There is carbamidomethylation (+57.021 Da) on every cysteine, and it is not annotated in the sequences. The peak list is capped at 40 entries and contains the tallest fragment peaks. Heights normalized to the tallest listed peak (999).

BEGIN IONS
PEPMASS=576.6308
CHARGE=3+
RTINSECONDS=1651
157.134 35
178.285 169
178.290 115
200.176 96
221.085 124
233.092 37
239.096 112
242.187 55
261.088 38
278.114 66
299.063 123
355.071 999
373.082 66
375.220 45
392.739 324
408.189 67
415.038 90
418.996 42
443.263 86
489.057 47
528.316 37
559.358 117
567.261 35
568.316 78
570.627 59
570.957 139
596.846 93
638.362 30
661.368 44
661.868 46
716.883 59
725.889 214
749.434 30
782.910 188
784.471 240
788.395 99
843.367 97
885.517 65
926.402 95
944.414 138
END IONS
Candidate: YNEEHGITPQGLNKK - very strong
Mods: none
Calculated monoisotopic mass: 1726.8638 Da
Assigned peaks: 559.358 = y5, 784.471 = y7, 392.739 = y7^2+, 885.517 = y8, 443.263 = y8^2+, 528.316 = y10^2+, 596.846 = y11^2+, 661.368 = y12^2+, 725.889 = y13^2+, 782.910 = y14^2+, 278.114 = b2, 843.367 = b7, 944.414 = b8, 716.883 = y13-18^2+, 261.088 = b2-17, 926.402 = b8-18, 570.627 = precursor-18^3+, 570.957 = precursor-17^3+, 638.362 = internal PQGLNK, 661.868 = y12^2+ M+1

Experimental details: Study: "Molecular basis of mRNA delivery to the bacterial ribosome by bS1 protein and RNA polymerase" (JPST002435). This one is from Escherichia coli. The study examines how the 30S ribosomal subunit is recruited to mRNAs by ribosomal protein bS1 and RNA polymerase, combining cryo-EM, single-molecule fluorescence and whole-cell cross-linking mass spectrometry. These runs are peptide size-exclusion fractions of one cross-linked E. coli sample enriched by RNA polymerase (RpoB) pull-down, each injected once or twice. The sample: fraction: peptide SEC fraction 11. Proteins were digested with trypsin. These are HCD spectra acquired on Orbitrap Fusion Lumos.